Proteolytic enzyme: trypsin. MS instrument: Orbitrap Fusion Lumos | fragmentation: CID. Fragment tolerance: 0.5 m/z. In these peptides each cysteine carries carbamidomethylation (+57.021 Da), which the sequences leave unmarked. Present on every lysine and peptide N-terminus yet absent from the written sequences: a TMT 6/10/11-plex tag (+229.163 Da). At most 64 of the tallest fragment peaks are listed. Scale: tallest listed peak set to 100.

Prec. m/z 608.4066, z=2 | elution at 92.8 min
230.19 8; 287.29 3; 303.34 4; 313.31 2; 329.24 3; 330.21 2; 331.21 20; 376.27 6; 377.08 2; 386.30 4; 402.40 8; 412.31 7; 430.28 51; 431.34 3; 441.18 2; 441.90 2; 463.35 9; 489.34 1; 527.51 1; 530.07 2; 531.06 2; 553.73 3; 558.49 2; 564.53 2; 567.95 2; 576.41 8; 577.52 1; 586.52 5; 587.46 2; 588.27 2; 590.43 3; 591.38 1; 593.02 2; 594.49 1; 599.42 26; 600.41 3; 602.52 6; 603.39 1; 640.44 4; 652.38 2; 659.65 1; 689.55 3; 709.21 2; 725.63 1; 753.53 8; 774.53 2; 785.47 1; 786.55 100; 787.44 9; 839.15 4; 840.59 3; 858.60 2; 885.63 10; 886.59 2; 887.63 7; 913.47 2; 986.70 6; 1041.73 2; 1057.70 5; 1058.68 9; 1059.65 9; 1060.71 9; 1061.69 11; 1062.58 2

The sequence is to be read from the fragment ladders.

The precursor ion at m/z 608.4066 carries charge 2+, so its neutral mass is 1214.799 Da.

y series from the C-terminal end, starting value H2O + H+ (19.018):
y1 376.27: +357.25 = K(+229.16)
y2 463.35: +87.08 = S
y3 576.41: +113.06 = L/I
y4 689.55: +113.14 = L/I
y5 786.55: +97.00 = P
y6 885.63: +99.08 = V
Difference between MH+ and the last y ion: 330.18 = T with the terminal +229.16

b series, N-terminal residue first, counted from a proton (1.007):
b1 331.21: +330.20 = T with the terminal +229.16
b2 430.28: +99.07 = V
b4 640.44: +210.16 = perhaps L/I + P (order unknown)
b5 753.53: +113.09 = L/I
b6 840.59: +87.06 = S
Between the last b ion and the whole peptide (MH+ - H2O): 357.21 = K(+229.16)

The peptide in the match is TVPLLSK, at 1214.800 Da by calculation. Note that the steps do not separate L from I.

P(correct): 0.98
Fragment ions: 786.55 y5 | 430.28 b2 | 599.42 precursor-18(2+) | 331.21 b1 | 885.63 y6 | 787.44 y5 isotope | 463.35 y2 | 402.40 a2 | 753.53 b5 | 576.41 y3 | 412.31 b2-18 | 376.27 y1 | 640.44 b4 | 303.34 a1 | 840.59 b6 | 689.55 y4 | 431.34 b2 isotope | 886.59 y6 isotope | 377.08 y1 isotope | 577.52 y3 isotope